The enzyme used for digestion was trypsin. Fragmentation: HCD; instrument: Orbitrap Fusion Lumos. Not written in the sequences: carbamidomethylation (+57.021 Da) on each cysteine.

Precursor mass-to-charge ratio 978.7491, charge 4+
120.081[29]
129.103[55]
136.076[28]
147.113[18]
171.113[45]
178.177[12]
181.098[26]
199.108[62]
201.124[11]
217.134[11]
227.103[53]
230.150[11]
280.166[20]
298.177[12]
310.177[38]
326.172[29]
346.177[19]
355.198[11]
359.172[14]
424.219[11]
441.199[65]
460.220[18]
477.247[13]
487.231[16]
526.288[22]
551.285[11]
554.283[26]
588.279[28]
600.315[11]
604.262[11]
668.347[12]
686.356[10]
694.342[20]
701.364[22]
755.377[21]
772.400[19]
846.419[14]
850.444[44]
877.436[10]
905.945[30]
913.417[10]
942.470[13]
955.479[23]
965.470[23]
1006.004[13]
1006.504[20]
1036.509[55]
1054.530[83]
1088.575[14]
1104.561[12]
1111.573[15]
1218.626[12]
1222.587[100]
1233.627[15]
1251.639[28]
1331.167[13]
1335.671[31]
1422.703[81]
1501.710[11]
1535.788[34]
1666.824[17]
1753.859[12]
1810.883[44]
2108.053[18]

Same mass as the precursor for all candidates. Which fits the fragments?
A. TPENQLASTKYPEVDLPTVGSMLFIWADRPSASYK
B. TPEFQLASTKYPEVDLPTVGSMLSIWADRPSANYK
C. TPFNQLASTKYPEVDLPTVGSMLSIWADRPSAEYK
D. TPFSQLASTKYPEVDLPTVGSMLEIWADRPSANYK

C - TPFNQLASTKYPEVDLPTVGSMLSIWADRPSAEYK.

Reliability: almost certain
Peak identities: immonium F 120.081, y1-H2O+ 129.103, immonium Y 136.076, y1+ 147.113, a2+ 171.113, b2-H2O+ 181.098, b2+ 199.108, internal TV 201.124, internal PE 227.103, internal TK 230.150, internal PTV-H2O 280.166, internal PTV 298.177, y2+ 310.177, internal PEV 326.172, b3+ 346.177, internal PTVG 355.198, internal PFN 359.172, internal PEVD 441.199, b4+ 460.220, internal PFNQ 487.231, internal PEVDL 554.283, b5+ 588.279, internal PFNQL 600.315, y6+ 694.342, b6+ 701.364, b7-NH3+ 755.377, b7+ 772.400, b15++ 846.419, y7+ 850.444, y15++ 877.436, y16++ 905.945, b9-H2O+ 942.470, y17++ 955.479, y8+ 965.470, y18++ 1006.004, y18++ iso1 1006.504, y9+ 1036.509, y19++ 1054.530, b10+ 1088.575, y10+ 1222.587, b11-H2O+ 1233.627, b11+ 1251.639, y24++ 1331.167, y11+ 1335.671, y12+ 1422.703, y13+ 1535.788, y14+ 1666.824, y15+ 1753.859, y16+ 1810.883, y19+ 2108.053